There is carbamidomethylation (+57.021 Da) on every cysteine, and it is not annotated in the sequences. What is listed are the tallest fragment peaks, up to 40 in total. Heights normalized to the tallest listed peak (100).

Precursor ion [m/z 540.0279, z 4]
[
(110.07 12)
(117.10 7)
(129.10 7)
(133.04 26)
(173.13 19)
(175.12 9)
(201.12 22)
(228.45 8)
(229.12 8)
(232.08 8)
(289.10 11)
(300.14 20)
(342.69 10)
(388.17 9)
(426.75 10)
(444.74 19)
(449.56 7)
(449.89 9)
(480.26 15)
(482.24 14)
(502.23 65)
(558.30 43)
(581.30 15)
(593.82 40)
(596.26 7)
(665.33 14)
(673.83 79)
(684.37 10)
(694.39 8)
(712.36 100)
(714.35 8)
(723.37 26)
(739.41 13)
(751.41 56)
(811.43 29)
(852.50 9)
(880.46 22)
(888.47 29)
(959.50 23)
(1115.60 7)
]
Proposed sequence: KGDSGGPLVCAGVAHGIVSYGR
Confidence in the match: firm
Modifications: only the fixed ones | Chemical formula: C92H149N29O29S | Calculated monoisotopic mass: 2156.0797 Da | Explained intensity: 81% | Cleavages seen: 13 of 21 | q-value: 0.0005 | Source protein: Mast cell protease 1 (Mcpt1, P09650) | Location: 199-220 | Taxon: Rattus norvegicus | Measured neutral mass: 2156.082 Da
Ion assignments:
175.12 y1
482.24 y4
581.30 y5
694.39 y6
751.41 y7
888.47 y8
444.74 y8++
959.50 y9
480.26 y9++
1115.60 y11
558.30 y11++
593.82 y12++
673.83 y13++
449.56 y13+++
723.37 y14++
502.23 b6
300.14 b7++
712.36 b8
811.43 b9
665.33 y13-NH3++
684.37 a8
232.08 CA internal
289.10 CAG internal
110.07 imm. H
133.04 imm. C(cam)
449.89 y13+++ isotope

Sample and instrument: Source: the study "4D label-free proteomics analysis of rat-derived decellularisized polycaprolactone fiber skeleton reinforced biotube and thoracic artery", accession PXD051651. Sample species: Rattus norvegicus. Recorded for this sample: material: decellularized polycaprolactone fiber reinforced biotube. Protein digestion was performed with trypsin. Recorded with HCD fragmentation (instrument: Orbitrap Fusion).